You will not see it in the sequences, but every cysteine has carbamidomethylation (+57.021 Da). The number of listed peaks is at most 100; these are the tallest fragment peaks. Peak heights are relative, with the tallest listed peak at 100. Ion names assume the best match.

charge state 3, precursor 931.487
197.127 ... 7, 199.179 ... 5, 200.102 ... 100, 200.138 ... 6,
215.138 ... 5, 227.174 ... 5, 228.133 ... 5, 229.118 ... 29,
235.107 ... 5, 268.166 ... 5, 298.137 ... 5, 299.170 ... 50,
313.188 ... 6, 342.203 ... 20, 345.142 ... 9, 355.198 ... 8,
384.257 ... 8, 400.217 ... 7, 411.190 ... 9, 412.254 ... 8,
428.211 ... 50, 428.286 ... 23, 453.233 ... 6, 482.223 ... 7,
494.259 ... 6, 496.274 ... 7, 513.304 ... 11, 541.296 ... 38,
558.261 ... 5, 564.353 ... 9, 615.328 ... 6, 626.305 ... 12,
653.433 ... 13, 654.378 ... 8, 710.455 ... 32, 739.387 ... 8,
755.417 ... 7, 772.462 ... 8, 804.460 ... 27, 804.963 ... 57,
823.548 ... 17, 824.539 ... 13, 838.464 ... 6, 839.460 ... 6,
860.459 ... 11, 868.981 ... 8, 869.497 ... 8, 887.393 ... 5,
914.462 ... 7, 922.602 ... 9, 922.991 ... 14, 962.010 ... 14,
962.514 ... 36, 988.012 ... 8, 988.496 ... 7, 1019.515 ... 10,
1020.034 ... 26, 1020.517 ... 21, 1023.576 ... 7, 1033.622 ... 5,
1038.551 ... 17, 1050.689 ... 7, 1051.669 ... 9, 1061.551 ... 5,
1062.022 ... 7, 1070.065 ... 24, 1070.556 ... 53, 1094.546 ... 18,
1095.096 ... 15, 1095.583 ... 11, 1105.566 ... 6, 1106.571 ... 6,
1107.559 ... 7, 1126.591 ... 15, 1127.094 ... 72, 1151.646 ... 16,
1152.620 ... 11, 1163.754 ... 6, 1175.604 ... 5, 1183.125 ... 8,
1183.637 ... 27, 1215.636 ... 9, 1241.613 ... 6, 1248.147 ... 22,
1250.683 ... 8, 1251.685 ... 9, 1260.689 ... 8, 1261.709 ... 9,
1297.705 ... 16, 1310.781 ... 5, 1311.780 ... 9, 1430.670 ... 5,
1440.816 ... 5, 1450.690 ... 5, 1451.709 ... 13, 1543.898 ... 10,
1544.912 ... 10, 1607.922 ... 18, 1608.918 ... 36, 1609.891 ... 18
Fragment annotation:
* 428.286 = y_4
* 653.433 = y_6
* 710.455 = y_7
* 823.548 = y_8
* 922.602 = y_9
* 1163.754 = y_11
* 1310.781 = y_12
* 1607.922 = y_15
* 804.460 = y_15++
* 868.981 = y_16++
* 962.010 = y_18++
* 1019.515 = y_19++
* 1070.065 = y_20++
* 1126.591 = y_21++
* 200.102 = b_2
* 299.170 = b_3
* 428.211 = b_4
* 541.296 = b_5
* 654.378 = b_6
* 755.417 = b_7
* 1033.622 = y_10-NH3
* 772.462 = y_15-CH4SO++
* 860.459 = y_16-NH3++
* 1061.551 = y_20-NH3++
* 411.190 = b_4-NH3
* 400.217 = a_4
* 513.304 = a_5
* 268.166 = int. LGP
* 298.137 = int. EPA
* 342.203 = int. VEI
* 558.261 = int. PAEM(+15.99)I
* 1311.780 = y_12 isotope
Best match: AQVEIITDGEEPAEM(+15.99)IQVLGPKPALK
Posterior probability: 99%
Modifications: oxidation on M15; Protein match: Macrophage-capping protein (Capg, A0A8C2LBR7); Species: Cricetulus griseus; Observed mass: 2791.439 Da

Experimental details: The material is from Cricetulus griseus. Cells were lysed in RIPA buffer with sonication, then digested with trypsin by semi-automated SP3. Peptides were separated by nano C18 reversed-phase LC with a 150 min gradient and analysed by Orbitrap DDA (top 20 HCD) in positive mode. The sample: strain: CHO-K1 (monoclonal antibody producing); material: cells; medium: SFM-II; treatment: temperature shift to 31 °C. Enzyme used for proteolysis: trypsin. These are HCD spectra acquired on Orbitrap Eclipse.